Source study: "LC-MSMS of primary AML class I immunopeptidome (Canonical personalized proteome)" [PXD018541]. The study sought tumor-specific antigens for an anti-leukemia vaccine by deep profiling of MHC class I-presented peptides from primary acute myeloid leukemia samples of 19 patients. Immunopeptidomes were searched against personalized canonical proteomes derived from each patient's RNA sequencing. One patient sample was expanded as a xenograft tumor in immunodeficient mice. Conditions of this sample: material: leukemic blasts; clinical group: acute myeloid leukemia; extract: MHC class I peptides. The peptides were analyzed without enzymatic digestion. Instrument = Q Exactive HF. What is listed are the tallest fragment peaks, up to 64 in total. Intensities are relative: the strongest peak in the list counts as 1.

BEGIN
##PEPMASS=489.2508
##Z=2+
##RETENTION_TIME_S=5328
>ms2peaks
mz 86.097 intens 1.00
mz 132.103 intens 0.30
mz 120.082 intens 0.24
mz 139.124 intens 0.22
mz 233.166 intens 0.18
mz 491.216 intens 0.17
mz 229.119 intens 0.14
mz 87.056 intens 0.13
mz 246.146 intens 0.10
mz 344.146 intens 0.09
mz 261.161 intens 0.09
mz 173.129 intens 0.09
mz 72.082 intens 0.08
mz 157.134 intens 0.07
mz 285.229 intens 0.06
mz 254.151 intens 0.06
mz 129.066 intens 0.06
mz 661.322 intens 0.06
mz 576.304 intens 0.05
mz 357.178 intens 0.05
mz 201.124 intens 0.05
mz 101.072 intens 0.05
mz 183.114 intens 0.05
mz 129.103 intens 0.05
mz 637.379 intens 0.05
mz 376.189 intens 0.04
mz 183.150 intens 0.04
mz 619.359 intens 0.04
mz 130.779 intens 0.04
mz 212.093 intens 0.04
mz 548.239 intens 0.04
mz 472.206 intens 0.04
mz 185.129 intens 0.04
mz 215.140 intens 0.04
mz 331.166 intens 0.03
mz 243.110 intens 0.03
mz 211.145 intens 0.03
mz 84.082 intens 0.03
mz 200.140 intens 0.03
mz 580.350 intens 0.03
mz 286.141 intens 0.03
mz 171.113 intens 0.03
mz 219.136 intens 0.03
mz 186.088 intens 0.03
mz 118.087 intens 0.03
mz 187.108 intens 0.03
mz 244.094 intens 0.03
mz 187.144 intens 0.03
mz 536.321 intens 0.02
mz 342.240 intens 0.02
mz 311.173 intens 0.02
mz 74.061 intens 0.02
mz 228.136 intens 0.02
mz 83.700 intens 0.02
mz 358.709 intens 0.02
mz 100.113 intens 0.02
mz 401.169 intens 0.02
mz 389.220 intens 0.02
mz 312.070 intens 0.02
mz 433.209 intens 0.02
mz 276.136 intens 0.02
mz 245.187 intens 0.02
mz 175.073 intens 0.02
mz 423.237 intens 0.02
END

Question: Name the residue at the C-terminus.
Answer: Leucine or isoleucine, written L/I.

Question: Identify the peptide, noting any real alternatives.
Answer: FLDDIGANL (almost certain)

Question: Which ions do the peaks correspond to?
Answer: y1 at 132.103 | y2 at 246.146 | b2 at 261.161 | b3 at 376.189 | b4 at 491.216 | b6 at 661.322 | y2-H2O at 228.136 | y2-NH3 at 229.119 | y4-NH3 at 357.178 | a2 at 233.166 | int(GA-CO) at 101.072 | int(GA) at 129.066 | int(IG) at 171.113 | int(AN) at 186.088 | int(GAN) at 243.110 | int(DIG) at 286.141 | int(LDD) at 344.146 | int(DDIG) at 401.169 | imm. L/I at 86.097 | imm. N at 87.056 | imm. F at 120.082